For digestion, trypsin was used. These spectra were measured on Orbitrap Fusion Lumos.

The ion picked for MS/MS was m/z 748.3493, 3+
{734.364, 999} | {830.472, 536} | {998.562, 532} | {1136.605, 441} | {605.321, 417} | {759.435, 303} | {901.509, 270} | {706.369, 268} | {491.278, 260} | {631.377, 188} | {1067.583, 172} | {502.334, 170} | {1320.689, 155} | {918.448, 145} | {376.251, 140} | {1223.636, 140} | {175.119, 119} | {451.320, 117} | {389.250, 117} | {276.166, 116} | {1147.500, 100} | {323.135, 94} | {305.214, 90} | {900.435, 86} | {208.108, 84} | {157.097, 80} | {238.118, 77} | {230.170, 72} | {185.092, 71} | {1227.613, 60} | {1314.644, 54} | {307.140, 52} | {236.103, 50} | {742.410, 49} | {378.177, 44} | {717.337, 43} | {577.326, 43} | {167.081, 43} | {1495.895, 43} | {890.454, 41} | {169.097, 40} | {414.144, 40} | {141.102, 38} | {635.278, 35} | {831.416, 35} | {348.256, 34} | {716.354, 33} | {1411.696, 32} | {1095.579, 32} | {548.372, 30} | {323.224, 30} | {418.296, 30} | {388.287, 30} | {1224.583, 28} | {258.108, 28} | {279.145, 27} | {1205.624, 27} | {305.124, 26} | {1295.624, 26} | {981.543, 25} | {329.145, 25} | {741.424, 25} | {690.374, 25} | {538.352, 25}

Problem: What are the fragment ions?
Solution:
- 734.36: b4
- 830.47: y7
- 998.56: y9
- 605.32: b3
- 759.44: y6
- 901.51: y8
- 706.37: a4
- 491.28: b2
- 631.38: y5
- 1067.58: y10-98
- 502.33: y4
- 918.45: b6
- 376.25: b1
- 175.12: y1
- 389.25: y3
- 276.17: y2
- 1147.50: b8-98
- 305.21: whole tag
- 900.44: b6-18
- 157.10: int(PS-28)
- 185.09: int(PS)
- 1227.61: y11-98
- 1314.64: y12-98
- 742.41: y6-17
- 717.34: b4-17
- 577.33: a3
- 167.08: int(PS-18)
- 890.45: a6
- 169.10: int(PA)
- 141.10: int(PA-28)
- 831.42: b5
- 348.26: a1
- 716.35: b4-18
- 1411.70: y13-98
- 258.11: int(QE)
- 981.54: y9-17
- 329.15: int(AQE)
- 741.42: y6-18

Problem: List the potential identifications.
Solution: (tmtpro)-ADNEPSC(cam)S(ph)PAAQELLTR
Probability correct: 0.99